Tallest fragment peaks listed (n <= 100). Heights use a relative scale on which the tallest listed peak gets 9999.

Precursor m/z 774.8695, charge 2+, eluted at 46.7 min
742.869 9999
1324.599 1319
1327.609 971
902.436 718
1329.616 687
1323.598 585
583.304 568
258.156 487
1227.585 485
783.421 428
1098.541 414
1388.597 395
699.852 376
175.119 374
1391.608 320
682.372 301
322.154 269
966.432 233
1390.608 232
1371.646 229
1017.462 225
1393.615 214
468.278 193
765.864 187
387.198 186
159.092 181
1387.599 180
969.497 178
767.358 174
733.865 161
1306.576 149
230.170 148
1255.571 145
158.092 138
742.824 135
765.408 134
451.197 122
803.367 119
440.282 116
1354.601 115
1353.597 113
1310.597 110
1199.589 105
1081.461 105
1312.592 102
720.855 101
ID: (tmtpro)-YDVTWEEM(ox)R
Probability correct: 99%
Modified residues: a TMTpro tag on the N-terminus and oxidation on M8; Error: -0.4 ppm; Backbone bonds with an ion: 8 of 8; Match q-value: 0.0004
Annotated peaks:
158.09 → y1-NH3
159.09 → imm. W
175.12 → y1
258.16 → y2-CH4SO
322.15 → y2
387.20 → y3-CH4SO
440.28 → a1
451.20 → y3
468.28 → b1
583.30 → b2
682.37 → b3
742.87 → precursor-CH4SO++
765.41 → b4-H2O
765.86 → precursor-H2O++
783.42 → b4
803.37 → y6-CH4SO
902.44 → y7-CH4SO
966.43 → y7
969.50 → b5
1017.46 → y8-CH4SO
1081.46 → y8
1098.54 → b6
1199.59 → a7
1227.59 → b7

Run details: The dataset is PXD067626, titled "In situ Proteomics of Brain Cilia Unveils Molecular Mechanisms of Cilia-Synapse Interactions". The sample analysed here came from Mus musculus. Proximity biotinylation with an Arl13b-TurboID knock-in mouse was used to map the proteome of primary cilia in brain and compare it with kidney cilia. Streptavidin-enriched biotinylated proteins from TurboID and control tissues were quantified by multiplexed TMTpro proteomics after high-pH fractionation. Conditions of this sample: extract: streptavidin-enriched biotinylated proteins; fraction: fraction 2. Proteins were digested with trypsin. Method used for fragmentation: HCD.